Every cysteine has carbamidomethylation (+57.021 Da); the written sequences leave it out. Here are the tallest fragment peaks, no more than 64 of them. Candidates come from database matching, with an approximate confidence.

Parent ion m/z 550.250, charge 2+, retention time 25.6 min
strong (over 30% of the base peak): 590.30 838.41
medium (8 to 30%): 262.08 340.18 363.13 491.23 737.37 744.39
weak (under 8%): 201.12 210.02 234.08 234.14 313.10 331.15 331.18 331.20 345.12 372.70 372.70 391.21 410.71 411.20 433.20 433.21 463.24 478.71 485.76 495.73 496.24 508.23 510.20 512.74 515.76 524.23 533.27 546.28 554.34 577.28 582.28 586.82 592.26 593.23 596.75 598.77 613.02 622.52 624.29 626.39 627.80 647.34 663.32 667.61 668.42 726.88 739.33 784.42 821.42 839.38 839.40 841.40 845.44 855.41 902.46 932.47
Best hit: TCTFVCPSK
Probability correct: 99%
Also possible: none
Modifications: only the fixed ones | Calculated mass: 1098.4838 Da | Share of listed intensity explained: 48% | Bonds covered: 5 of 8 | Protein match: Indolepyruvate oxidoreductase subunit IorA (NEF87_005012, A0ABY6I2C8) | Protein positions: 621-629 | Precursor neutral mass: 1098.485 Da | Stretches of unproven order: T1-C2, P7-K9
Peak annotations:
  262.08 b2
  331.20 y3
  345.12 b3-H2O
  363.13 b3
  410.71 y7-H2O 2+
  411.20 y7-NH3 2+
  491.23 y4
  510.20 b4
  590.30 y5
  737.37 y6
  838.41 y7

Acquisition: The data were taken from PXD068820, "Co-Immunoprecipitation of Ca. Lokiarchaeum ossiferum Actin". Taxonomy: Candidatus Lokiarchaeum ossiferum. The study asks which proteins interact with the archaeal actin homologue (Lokiactin) in the Asgard archaeon Candidatus Lokiarchaeum ossiferum, as part of work on actin-dependent protrusion dynamics and crawling motility. Formaldehyde-crosslinked enrichment cultures were lysed, and Lokiactin complexes were immunoprecipitated with an anti-Lokiactin antibody, with IgG beads as the negative control, in replicate pull-downs. Recorded for this sample: material: formaldehyde-crosslinked cell lysate; treatment: anti-Lokiactin antibody pull-down; extract: immunoprecipitation, on-bead digest. The digest was prepared with trypsin. The mass spectrometer was timsTOF HT.